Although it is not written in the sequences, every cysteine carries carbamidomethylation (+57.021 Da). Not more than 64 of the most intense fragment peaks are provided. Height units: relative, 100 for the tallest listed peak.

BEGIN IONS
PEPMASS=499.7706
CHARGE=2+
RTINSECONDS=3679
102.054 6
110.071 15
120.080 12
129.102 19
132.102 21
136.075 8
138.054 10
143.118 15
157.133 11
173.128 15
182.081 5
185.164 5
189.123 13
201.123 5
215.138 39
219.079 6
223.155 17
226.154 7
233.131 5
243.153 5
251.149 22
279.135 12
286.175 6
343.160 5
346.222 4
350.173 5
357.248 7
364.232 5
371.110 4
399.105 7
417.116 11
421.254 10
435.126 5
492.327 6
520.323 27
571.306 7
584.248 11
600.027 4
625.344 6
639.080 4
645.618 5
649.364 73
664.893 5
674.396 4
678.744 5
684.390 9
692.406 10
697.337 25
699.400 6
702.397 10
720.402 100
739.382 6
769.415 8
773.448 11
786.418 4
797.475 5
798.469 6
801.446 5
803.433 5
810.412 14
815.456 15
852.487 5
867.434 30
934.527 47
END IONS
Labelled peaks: b7 at 720.40, b6 at 649.36, y2-CH4SO at 215.14, b8 at 867.43, b5 at 520.32, b2 at 251.15, y1 at 132.10, a2 at 223.16, Imm-H at 110.07, y2 at 279.14, b7-H2O at 702.40, a7 at 692.41, b4 at 421.25, y7-CH4SO at 684.39, y6-CH4SO at 571.31, a5 at 492.33, internal AM[Oxidation] at 219.08, Imm-E at 102.05, y3-CH4SO at 286.18, y3 at 350.17, b3 at 364.23, b8-CH4SO at 803.43, y8-CH4SO at 797.48, b3-H2O at 346.22
Proposed sequence: HLLGVEAM[Oxidation]L, near certain
Mods: oxidation on M8
Monoisotopic mass: 997.5267 Da
Backbone bonds with an ion: 7 of 8
Precursor neutral mass: 997.527 Da

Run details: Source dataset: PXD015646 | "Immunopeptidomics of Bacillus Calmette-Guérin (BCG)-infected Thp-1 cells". PMA-differentiated THP-1 cells infected with BCG-GFP; lysis, immunoprecipitation with W6/32 (HLA class I), acid elution, RP-HPLC cleanup into two pooled fractions (odd/even); nanoLC-MS/MS on Orbitrap Fusion Lumos, HCD, searched with no enzyme specificity. There was no protease digestion in this experiment. Measured on Orbitrap Fusion Lumos.